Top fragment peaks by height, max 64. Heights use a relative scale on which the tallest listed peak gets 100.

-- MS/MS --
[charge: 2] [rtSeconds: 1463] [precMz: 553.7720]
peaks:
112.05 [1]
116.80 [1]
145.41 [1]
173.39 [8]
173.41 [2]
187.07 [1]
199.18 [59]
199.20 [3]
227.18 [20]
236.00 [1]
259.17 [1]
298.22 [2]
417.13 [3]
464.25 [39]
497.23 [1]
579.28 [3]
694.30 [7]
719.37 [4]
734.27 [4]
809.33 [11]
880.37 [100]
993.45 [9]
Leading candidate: LIADDDPGYK
Probability correct: 99%
Theoretical neutral mass: 1105.5292 Da
Precursor error: +0.3 ppm
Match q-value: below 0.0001
Source protein: Fumarate reductase iron-sulfur subunit (sdhB, A0A0D8FTF3)
Location: 133-142
Precursor neutral mass: 1105.529 Da
Peaks accounted for: 880.37 y8 | 199.18 a2 | 464.25 y4 | 227.18 b2 | 809.33 y7 | 993.45 y9 | 694.30 y6 | 417.13 int(ADDD) | 579.28 y5 | 298.22 b3 | 497.23 y9++ | 187.07 int(AD)

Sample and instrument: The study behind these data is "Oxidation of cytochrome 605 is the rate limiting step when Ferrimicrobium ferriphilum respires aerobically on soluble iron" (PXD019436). The origin of the sample is Ferrimicrobium acidiphilum DSM 19497. Sample conditions: run type: fraction series; strain: DSM 19497; material: cells; fraction: basic reverse phase fraction 03. The protease here was trypsin. Instrument: Orbitrap Fusion (fragmentation by HCD).